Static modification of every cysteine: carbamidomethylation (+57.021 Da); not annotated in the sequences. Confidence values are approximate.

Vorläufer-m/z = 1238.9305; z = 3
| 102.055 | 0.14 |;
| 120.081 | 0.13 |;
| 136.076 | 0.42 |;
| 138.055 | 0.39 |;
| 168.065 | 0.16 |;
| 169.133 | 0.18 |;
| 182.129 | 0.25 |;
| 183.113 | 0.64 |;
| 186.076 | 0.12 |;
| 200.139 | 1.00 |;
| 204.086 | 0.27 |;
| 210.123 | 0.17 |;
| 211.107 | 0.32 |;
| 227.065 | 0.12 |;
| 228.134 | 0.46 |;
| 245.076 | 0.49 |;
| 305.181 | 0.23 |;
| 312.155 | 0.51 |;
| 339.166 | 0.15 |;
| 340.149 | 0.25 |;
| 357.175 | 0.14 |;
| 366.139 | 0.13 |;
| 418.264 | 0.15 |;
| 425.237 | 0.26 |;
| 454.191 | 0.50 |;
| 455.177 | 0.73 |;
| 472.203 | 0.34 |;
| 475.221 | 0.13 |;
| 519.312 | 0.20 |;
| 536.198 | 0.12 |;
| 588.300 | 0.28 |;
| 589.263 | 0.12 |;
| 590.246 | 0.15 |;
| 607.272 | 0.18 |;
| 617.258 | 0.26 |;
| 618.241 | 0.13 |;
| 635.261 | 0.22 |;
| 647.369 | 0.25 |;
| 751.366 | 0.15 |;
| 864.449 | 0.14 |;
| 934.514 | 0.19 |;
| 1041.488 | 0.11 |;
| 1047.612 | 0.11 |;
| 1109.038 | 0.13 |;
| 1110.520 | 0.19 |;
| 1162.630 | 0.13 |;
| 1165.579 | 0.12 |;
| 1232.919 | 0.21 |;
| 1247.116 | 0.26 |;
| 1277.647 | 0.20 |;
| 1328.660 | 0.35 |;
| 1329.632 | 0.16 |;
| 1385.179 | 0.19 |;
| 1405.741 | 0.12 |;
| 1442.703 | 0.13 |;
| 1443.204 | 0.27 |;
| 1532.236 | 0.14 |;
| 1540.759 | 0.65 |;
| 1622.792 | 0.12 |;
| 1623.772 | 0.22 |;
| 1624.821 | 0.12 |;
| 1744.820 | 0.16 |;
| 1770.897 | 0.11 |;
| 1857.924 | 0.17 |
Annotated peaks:
m/z 102.055: imm(E)
m/z 120.081: imm(F)
m/z 136.076: imm(Y)
m/z 200.139: a2
m/z 210.123: b2-H2O
m/z 211.107: b2-NH3
m/z 227.065: int(ED-H2O)
m/z 228.134: b2
m/z 245.076: int(ED)
m/z 305.181: y3
m/z 312.155: int(PVD)
m/z 339.166: b3-H2O
m/z 340.149: b3-NH3
m/z 357.175: b3
m/z 418.264: y4
m/z 425.237: int(PVDI)
m/z 454.191: b4-H2O
m/z 455.177: b4-NH3
m/z 472.203: b4
m/z 475.221: int(DYPV)
m/z 519.312: y5
m/z 588.300: int(PVDIY)
m/z 607.272: a5
m/z 617.258: b5-H2O
m/z 618.241: b5-NH3
m/z 635.261: b5
m/z 647.369: y6
m/z 751.366: int(PVDIYY)
m/z 934.514: y9
m/z 1041.488: b9-H2O
m/z 1047.612: y10
m/z 1109.038: y20++
m/z 1162.630: y11
m/z 1165.579: y21++
m/z 1232.919: precursor-H2O+++
m/z 1247.116: y22++
m/z 1277.647: y12
m/z 1328.660: y23++
m/z 1385.179: y24++
m/z 1405.741: y13
m/z 1442.703: y25++
m/z 1443.204: y25++ isotope
m/z 1532.236: y27-NH3++
m/z 1540.759: y27++
m/z 1770.897: y16
m/z 1857.924: y17
Assignment: QVEDYPVDIYYLMDLSFSMKDDLSSIQTLGTK, 99%
PTMs: none
Monoisotopic mass: 3713.7732 Da
Error: -1.0 ppm
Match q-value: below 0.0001

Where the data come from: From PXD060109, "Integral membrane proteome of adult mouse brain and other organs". The material is from Mus musculus. Sample conditions: genotype: wild type; material: spleen; extract: integral membrane fraction (carbonate-extracted); time: adult. Enzyme: trypsin.